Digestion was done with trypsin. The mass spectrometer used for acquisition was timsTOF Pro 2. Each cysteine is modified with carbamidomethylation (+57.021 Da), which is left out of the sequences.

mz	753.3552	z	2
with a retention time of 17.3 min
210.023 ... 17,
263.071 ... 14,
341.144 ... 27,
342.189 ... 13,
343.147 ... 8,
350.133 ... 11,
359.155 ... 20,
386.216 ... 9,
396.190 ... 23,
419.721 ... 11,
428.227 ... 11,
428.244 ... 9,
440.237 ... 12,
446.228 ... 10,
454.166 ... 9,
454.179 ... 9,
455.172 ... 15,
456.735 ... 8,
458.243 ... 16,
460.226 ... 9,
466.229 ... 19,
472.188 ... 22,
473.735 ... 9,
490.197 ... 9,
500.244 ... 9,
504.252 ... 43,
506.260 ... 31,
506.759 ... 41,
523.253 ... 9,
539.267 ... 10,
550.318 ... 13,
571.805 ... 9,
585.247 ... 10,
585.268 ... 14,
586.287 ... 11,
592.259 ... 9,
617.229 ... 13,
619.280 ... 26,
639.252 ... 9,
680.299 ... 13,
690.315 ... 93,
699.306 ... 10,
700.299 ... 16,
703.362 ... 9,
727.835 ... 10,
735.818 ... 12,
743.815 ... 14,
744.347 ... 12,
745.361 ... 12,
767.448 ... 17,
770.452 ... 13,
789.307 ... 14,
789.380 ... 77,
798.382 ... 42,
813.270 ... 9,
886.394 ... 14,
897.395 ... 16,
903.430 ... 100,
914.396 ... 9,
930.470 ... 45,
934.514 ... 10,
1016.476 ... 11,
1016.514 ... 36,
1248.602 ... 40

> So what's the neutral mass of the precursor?
Take the m/z, subtract 1.00728, multiply what remains by 2, and you get 1504.696 Da.

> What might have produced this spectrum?
EQTMLNVADNSGAR
Estimated probability: 99%

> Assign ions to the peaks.
ion	m/z
b3-H2O	341.14
b3	359.16
internal MLNV	458.24
internal TMLN	460.23
b4-H2O	472.19
b4	490.20
y10-NH3++	500.24
y5	504.25
b5-H2O	585.27
y6	619.28
y7	690.32
b6-H2O	699.31
b6-NH3	700.30
parent-H2O++	744.35
y8	789.38
b7-H2O	798.38
y9-NH3	886.39
y9	903.43
y10	1016.51
y12	1248.60

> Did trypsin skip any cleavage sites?
None present.

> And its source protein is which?
Large ribosomal subunit protein uL14 (rplN, P0ADY5), residues 4 to 17.